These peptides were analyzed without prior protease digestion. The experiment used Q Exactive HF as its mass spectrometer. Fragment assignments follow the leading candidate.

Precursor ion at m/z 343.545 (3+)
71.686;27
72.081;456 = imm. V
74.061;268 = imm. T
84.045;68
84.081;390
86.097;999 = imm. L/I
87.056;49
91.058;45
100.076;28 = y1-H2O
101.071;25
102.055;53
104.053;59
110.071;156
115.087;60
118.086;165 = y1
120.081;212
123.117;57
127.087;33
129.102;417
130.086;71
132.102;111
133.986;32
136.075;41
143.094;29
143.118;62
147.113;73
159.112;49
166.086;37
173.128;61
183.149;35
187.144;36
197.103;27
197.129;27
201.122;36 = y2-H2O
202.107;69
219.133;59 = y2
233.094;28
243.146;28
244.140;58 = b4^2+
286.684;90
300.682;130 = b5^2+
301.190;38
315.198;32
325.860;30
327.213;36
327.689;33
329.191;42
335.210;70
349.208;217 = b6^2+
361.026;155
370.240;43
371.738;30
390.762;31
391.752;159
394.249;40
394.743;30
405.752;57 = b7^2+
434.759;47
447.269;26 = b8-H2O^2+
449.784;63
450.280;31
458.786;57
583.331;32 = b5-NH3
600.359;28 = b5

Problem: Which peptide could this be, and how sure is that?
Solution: RRSSIPITV (99%)

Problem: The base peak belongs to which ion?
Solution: What appears at m/z 86.097 is imm. L/I, namely the immonium ion of leucine or isoleucine.

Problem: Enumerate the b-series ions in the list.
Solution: b4, b5, b6 and b7.

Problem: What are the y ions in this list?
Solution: y1 and y2.

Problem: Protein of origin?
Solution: DNA replication licensing factor MCM5 (MCM5, P33992), residues 602 to 610.